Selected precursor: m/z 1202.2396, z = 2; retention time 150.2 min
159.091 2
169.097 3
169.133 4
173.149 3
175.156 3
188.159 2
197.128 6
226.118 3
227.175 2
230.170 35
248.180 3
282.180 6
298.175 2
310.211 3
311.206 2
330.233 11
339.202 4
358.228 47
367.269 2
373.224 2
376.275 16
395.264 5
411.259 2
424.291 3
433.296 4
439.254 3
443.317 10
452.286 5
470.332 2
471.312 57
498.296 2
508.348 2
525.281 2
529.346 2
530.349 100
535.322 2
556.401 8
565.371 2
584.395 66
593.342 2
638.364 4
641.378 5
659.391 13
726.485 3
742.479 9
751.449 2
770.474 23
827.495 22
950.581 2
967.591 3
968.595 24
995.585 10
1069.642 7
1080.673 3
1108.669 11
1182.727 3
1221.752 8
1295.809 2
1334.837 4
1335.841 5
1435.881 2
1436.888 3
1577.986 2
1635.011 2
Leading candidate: [TMT6plex]-QLLWGPALLITPVLEPGK[TMT6plex] 0.99
Mass error: -2.5 ppm | Matched intensity: 91% | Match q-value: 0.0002 | Protein match: Lysosomal alpha-glucosidase (Gaa, P70699) | Species: Mus musculus | Precursor neutral mass: 2402.465 Da | Order taken from the database: P6-A7, P12-L14
Assignments:
y1 376.275
y2 433.296
y3 530.349
y4 659.391
y7 968.595
y8 1069.642
y9 1182.727
y10 1295.809
b1 358.228
b2 471.312
b3 584.395
b4 770.474
b5 827.495
b7 995.585
b8 1108.669
b9 1221.752
b10 1334.837
b11 1435.881
y4-18 641.378
y7-18 950.581
a1 330.233
a2 443.317
a3 556.401
a4 742.479
a7 967.591
a8 1080.673
int(PA) 169.097
int(PV-28) 169.133
int(PV) 197.128
int(GPA) 226.118
int(LL) 227.175
int(PAL) 282.180
int(TPV) 298.175
int(PVL) 310.211
int(GPAL) 339.202
int(PALL) 395.264
int(ITPV) 411.259
int(PVLE) 439.254
int(PALLI) 508.348
immonium W 159.091
intact tag 230.170
b10 iso1 1335.841
b11 iso1 1436.888

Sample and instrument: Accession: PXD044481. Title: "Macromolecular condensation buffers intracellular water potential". The sample analysed here came from Mus musculus. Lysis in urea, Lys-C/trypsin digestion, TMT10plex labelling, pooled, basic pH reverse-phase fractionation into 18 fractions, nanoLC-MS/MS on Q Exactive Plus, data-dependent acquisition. Sample details: material: primary lung fibroblasts; tmt channels: control, hypoosmotic, hyperosmotic, low temperature, high temperature (duplicates) mixed in one run. Proteins were subjected to digestion with trypsin. Fragmentation used: HCD.